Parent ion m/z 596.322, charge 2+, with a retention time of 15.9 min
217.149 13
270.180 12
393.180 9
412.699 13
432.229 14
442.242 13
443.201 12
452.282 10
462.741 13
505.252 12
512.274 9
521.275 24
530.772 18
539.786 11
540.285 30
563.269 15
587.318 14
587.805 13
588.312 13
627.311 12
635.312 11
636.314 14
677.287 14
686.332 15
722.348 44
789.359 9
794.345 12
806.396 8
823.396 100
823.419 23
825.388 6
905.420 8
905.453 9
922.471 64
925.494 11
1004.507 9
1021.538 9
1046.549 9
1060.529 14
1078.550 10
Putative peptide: IGVVTSNKMDK
Assignment confidence: 99%
PTMs: none; Chemical formula: C50H90N14O17S; Calculated monoisotopic mass: 1190.6329 Da; Matched intensity: 58%; Source protein: Small ribosomal subunit protein uS17 (rpsQ, A0A1M5L8M4); Species: Flavobacterium johnsoniae; Precursor neutral mass: 1190.629 Da; Residues whose order the peaks leave open: M9-K11
Ion assignments:
y7	823.40
y8	922.47
y6	722.35
y4	521.28
y10-H2O++	530.77
p-H2O++	587.32
y10-H2O	1060.53
p-NH3++ 13C	588.31
p-NH3++	587.81
b3	270.18
y10++	539.79
y5	635.31
y10	1078.55
b5-H2O	452.28
y3	393.18
y8-NH3	905.45
y9-NH3	1004.51
y9	1021.54

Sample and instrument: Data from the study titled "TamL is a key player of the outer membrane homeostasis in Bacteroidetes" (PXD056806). Derived from Flavobacterium johnsoniae. Recorded for this sample: medium: CYE medium. Proteins were digested with trypsin. Instrument | timsTOF Pro.